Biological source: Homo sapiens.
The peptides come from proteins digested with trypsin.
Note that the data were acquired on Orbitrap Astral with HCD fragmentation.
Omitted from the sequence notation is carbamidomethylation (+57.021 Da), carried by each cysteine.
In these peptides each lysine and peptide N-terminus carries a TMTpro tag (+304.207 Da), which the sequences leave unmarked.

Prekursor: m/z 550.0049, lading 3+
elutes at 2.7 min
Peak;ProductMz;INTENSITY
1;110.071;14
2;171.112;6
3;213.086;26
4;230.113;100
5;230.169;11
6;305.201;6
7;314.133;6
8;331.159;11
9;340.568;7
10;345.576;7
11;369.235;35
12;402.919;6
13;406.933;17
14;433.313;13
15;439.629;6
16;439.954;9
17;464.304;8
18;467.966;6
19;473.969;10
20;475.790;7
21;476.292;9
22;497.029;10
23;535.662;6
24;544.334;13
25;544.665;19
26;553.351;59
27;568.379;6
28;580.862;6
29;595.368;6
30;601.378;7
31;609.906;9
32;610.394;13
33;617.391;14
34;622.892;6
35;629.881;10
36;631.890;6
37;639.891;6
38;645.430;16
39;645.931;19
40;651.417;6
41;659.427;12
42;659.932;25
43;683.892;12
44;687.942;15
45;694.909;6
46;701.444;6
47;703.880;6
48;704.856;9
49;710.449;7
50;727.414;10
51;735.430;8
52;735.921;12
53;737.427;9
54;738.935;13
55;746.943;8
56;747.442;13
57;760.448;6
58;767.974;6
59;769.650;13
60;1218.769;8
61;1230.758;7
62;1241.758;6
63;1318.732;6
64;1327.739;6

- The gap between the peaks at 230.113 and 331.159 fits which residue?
  A difference of 101.046 is observed; it matches threonine (T), residue mass 101.048.

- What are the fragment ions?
  230.113,y(2) +PN
331.159,y(3) +T
553.351,b(4) 2+
1218.769,b(5) +I
659.427,b(6) 2+ +V
213.086,y(2)-NH3
314.133,y(3)-NH3
601.378,b(5)-NH3 2+
701.444,b(7)-NH3 2+
433.313,a(1)
544.334,parent-NH3 3+
544.665,parent-NH3 3+ M+1

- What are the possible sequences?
  RKPDIVTPN
Probability: 0.95

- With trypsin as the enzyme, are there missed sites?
  Yes; the enzyme missed 1, after R1.

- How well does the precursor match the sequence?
  A theoretical m/z of 550.0061 puts the error at -2.2 ppm.